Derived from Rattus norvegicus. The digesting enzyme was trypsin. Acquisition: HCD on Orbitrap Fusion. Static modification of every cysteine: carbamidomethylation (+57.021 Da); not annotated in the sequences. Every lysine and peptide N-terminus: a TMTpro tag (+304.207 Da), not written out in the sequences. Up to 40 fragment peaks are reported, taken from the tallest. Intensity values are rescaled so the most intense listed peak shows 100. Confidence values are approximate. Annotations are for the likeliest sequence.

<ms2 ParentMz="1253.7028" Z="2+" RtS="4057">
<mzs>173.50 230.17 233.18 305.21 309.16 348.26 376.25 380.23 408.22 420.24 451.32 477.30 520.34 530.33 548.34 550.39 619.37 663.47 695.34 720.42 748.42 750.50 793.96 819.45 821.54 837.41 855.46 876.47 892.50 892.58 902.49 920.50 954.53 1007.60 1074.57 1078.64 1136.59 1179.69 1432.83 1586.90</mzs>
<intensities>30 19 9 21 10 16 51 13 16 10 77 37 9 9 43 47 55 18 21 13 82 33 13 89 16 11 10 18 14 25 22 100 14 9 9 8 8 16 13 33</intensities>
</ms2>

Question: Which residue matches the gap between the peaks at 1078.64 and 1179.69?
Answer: The gap comes to 101.05. The residue that fits is threonine (T), residue mass 101.05.

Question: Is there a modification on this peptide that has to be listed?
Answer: The answer is no.

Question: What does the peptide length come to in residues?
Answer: 21 residues long.

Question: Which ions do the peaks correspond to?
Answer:
451.32 → y1
550.39 → y2
663.47 → y3
750.50 → y4
821.54 → y5
892.58 → y6
1007.60 → y7
1078.64 → y8
1179.69 → y9
1432.83 → y12
1586.90 → y14
793.96 → y14 2+
376.25 → b1
477.30 → b2
548.34 → b3
619.37 → b4
748.42 → b5
819.45 → b6
920.50 → b7
1074.57 → b9
530.33 → b3-H2O
902.49 → b7-H2O
348.26 → a1
520.34 → a3
720.42 → a5
892.50 → a7
309.16 → internal-PGPG
408.22 → internal-PGPGV
305.21 → cleaved tag

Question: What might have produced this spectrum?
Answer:
  ATAAEATPGPGVTADAASIVK (secure)

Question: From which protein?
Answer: H/ACA ribonucleoprotein complex subunit DKC1 (Dkc1, P40615), residues 427 to 447.

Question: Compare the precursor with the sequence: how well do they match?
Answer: The mass error is -1.0 ppm, as the calculated m/z is 1253.7041.

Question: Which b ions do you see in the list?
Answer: b1, b2, b3, b4, b5, b6, b7 and b9.

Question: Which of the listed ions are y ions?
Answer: y1, y2, y3, y4, y5, y6, y7, y8, y9, y12 and y14.